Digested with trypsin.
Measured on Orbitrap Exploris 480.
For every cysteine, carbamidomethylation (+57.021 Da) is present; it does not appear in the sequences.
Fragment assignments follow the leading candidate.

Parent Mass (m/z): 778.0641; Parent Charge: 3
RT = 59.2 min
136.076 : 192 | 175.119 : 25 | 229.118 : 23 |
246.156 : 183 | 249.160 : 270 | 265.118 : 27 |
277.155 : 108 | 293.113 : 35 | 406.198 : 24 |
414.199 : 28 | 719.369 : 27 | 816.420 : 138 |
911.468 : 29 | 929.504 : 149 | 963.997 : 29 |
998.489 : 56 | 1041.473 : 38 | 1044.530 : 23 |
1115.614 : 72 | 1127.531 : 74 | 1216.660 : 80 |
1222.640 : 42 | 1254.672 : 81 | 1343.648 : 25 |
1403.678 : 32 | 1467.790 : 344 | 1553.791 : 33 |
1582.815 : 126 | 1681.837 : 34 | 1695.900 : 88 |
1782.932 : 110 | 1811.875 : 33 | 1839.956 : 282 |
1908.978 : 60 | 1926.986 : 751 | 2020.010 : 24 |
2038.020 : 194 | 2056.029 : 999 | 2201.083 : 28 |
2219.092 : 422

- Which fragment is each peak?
  imm(Y) 136.076, y1 175.119, int(ID) 229.118, y2 246.156, a2 249.160, int(YE-CO) 265.118, b2 277.155, int(YE) 293.113, b3 406.198, y7 719.369, y8 816.420, y18-H2O++ 911.468, y9 929.504, y19++ 963.997, y10 1044.530, y12 1254.672, b13 1403.678, y14 1467.790, y15 1582.815, y16 1695.900, y17 1782.932, y18 1839.956, y19-H2O 1908.978, y19 1926.986, y20-H2O 2038.020, y20 2056.029, y21-H2O 2201.083, y21 2219.092

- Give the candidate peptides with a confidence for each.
  IYESGSIDGRPIDLPTSVADAR (99%)

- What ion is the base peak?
  The peak at m/z 2056.029 comes from y20, that is, the last 20 residues (ESGSIDGRPIDLPTSVADAR), charge 1+.

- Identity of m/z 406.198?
  At m/z 406.198 the ion is b3, which denotes the first 3 residues (IYE), charge 1+.

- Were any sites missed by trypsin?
  Zero.

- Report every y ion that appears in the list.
  y1, y2, y7, y8, y9, y10, y12, y14, y15, y16, y17, y18, y19, y20 and y21.